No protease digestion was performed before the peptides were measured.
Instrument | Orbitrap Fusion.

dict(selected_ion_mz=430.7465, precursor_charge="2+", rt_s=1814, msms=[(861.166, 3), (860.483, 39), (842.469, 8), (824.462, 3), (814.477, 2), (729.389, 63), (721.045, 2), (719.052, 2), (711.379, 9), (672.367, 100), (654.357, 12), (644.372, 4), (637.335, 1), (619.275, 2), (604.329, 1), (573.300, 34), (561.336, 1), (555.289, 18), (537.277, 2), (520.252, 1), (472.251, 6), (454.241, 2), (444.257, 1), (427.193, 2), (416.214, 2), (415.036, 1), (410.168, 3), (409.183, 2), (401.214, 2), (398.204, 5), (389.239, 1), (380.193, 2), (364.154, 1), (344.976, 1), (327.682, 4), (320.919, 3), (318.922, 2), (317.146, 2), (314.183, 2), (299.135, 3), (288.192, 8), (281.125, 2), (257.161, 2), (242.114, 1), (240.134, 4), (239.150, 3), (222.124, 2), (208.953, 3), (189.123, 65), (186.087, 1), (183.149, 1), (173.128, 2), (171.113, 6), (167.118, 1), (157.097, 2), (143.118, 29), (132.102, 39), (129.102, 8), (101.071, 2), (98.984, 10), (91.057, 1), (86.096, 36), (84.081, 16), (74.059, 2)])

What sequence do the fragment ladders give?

Charge 2+ and m/z 430.7465 put the neutral mass of the precursor at 859.478 Da.

The y series goes from the C-terminus, and its starting value is water plus a proton (19.018):
y1 132.102: +113.084 = L/I
y2 189.123: +57.021 = G
y3 288.192: +99.069 = V
y4 389.239: +101.047 = T
y ion 604.329: +215.090 = a gap consistent with N + T, or Q + S
How far from the last y ion to MH+? 256.16 = a gap consistent with K + Q

b series, reading in from the N-terminus, initial value a proton (1.007):
b2 257.161: +256.154 = a gap consistent with K + Q
b3 314.183: +57.022 = G
b4 401.214: +87.031 = S
b5 472.251: +71.037 = A
b6 573.300: +101.049 = T
b7 672.367: +99.067 = V
b8 729.389: +57.022 = G
From: last b ion; to: whole peptide (MH+ - H2O); difference: 113.09 = L/I

Together the steps give [gap 256.154]GSATVGL, with each open stretch written as its mass. Mass does not tell L from I, so L stands for either.

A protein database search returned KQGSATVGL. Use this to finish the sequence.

Gap 256.154 -> KQ (256.154)
The peptide's calculated mass is 859.476 Da.

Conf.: 99%
Fragment matches: 74.059: imm(T) | 84.081: imm(K-NH3) | 86.096: imm(L/I) | 101.071: imm(Q) | 129.102: int VG-CO | 132.102: y1 | 157.097: int VG | 171.113: y2-H2O | 186.087: int QG | 189.123: y2 | 239.150: b2-H2O | 240.134: b2-NH3 | 257.161: b2 | 288.192: y3 | 314.183: b3 | 317.146: int GSAT | 327.682: b7-H2O^2 | 389.239: y4 | 401.214: b4 | 444.257: a5 | 454.241: b5-H2O | 472.251: b5 | 555.289: b6-H2O | 573.300: b6 | 604.329: y7 | 644.372: a7 | 654.357: b7-H2O | 672.367: b7 | 711.379: b8-H2O | 729.389: b8 | 860.483: prec